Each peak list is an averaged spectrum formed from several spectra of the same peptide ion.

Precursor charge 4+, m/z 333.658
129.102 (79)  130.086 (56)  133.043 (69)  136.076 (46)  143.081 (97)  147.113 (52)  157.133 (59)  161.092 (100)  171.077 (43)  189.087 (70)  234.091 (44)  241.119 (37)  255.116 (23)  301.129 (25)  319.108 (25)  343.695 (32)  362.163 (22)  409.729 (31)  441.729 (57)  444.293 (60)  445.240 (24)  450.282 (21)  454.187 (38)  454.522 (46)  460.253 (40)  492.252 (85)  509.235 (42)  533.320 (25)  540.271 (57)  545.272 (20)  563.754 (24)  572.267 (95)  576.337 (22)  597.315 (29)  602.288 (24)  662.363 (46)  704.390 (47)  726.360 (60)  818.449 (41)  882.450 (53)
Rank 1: STC(cam)TGVEM(ox)FRK (confident)
Modified residues: carbamidomethylation on C3 and oxidation on M8 | Formula: C54H90N16O19S2 | Theoretical neutral mass: 1330.6010 Da | Matched intensity: 62% | Order not shown by the fragments: S1-T2, G5-V6, F9-R10
Fragment ions: 147.113 -> y1, 450.282 -> y3, 597.315 -> y4, 726.360 -> y5, 882.450 -> y7, 441.729 -> y7^2+, 492.252 -> y8^2+, 572.267 -> y9^2+, 189.087 -> b2, 129.102 -> y1-H2O, 130.086 -> y1-NH3, 533.320 -> y4-CH4SO, 662.363 -> y5-CH4SO, 818.449 -> y7-CH4SO, 409.729 -> y7-CH4SO^2+, 460.253 -> y8-CH4SO^2+, 540.271 -> y9-CH4SO^2+, 563.754 -> y9-NH3^2+, 171.077 -> b2-H2O, 161.092 -> a2, 319.108 -> int C(cam)TG, 133.043 -> Imm-C(cam)

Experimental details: Origin (species): Escherichia coli. The fragmentation method was HCD.